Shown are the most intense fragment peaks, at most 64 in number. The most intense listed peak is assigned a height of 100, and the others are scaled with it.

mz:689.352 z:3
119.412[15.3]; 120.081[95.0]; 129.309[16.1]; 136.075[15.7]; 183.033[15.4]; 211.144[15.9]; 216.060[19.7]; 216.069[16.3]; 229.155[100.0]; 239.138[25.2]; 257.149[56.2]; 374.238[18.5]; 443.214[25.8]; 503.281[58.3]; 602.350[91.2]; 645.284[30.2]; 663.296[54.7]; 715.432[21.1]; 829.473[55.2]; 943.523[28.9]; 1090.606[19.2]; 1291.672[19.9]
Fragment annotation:
374.238,y3+
503.281,y4+
602.350,y5+
715.432,y6+
829.473,y7+
943.523,y8+
257.149,b2+
443.214,b4+
663.296,b6+
239.138,b2-H2O+
645.284,b6-H2O+
229.155,a2+
120.081,imm F
136.075,imm Y
Call: (ac)-TIADYGLEAFNNLVENLK
Confidence: very likely
Formula: C93H144N22O31
Explained intensity: 83%
Bonds covered: 9 of 17
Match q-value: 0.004
Neutral mass: 2065.034 Da

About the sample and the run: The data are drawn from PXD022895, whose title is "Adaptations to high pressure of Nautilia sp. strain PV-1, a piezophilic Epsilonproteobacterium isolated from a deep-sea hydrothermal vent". Origin (species): Nautilia sp. PV-1. Recorded for this sample: strain: PV-1; material: cells; genome: NZ_CP026530. enzyme=trypsin. Spectra from Q Exactive HF.